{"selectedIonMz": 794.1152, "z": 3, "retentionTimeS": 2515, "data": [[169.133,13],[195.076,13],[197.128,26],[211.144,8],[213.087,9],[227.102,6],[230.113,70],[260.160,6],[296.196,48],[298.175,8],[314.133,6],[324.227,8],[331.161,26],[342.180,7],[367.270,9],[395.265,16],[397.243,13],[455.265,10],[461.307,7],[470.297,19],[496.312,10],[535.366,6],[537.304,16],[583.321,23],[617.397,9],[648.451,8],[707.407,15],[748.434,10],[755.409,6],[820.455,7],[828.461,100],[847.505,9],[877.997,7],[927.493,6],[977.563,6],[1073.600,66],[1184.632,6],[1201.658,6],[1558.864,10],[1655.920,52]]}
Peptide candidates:
#1 TQTPVVVPPFLQPEVMGVSKVK (0.99)
Modifications: none
Precursor error: +0.1 ppm
Share of listed intensity explained: 84%
Backbone bonds with an ion: 11 of 21
Precursor neutral mass: 2379.324 Da
Assignments: y15 2+ 828.46; b2 230.11; y10 1073.60; y15 1655.92; int. PVV 296.20; int. PV 197.13; b3 331.16; int. PPFLQ 583.32; int. PVVV 395.27; y10 2+ 537.30; b7-H2O 707.41; int. PV-CO 169.13; int. TPVV 397.24; y14 1558.86; y7 748.43; int. PPFL 455.27; y8 847.51; b2-NH3 213.09; y6 617.40; int. TPV 298.18; int. PPF 342.18; y4 461.31; y16 2+ 878.00; y11 1201.66; int. PE 227.10; y11-NH3 1184.63; b3-NH3 314.13

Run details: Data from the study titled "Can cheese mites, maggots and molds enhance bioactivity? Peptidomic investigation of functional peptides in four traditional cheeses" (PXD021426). The study's record names Bos taurus and Ovis aries. Recorded for this sample: material: cheese; extract: water extract, Folch upper phase, C18 SPE peptides. Peptides were generated by digestion with trypsin. What were the spectra measured on? Q Exactive.